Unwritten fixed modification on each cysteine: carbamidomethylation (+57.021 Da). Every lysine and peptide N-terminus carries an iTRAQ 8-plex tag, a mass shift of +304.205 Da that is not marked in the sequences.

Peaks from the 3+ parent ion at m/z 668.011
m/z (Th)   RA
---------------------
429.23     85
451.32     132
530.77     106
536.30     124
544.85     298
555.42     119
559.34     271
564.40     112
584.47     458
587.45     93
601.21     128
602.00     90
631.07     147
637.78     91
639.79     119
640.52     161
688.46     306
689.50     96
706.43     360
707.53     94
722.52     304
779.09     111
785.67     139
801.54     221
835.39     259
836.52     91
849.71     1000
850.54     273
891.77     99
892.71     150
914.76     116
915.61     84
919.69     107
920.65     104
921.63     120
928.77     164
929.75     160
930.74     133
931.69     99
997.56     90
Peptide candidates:
- GAGTDEACLIEILASR plus a sodium ion in place of a proton (+21.982 Da), site not determined (0.90)
Precursor neutral mass: 2001.011 Da
Peak assignments: {"y12++": 706.43, "y6": 688.46, "b11++": 722.52, "b8++": 544.85, "y5": 559.34, "b13++": 835.39, "y7": 801.54, "y14++": 785.67, "y8 or b15++": 914.76, "b12++": 779.09, "y6 isotope": 689.50, "y11++": 637.78}

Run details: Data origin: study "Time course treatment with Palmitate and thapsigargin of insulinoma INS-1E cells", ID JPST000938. Organism of origin: Rattus rattus. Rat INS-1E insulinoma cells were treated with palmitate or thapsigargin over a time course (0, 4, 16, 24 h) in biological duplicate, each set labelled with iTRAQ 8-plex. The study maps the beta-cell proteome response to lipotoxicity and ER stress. Sample conditions: material: INS-1E insulinoma cells; strain: INS-1E. The proteins were cleaved with trypsin. Spectra were acquired by CID fragmentation; the instrument was LTQ Orbitrap Velos. Low-resolution MS/MS; allow 0.5 m/z on fragment masses.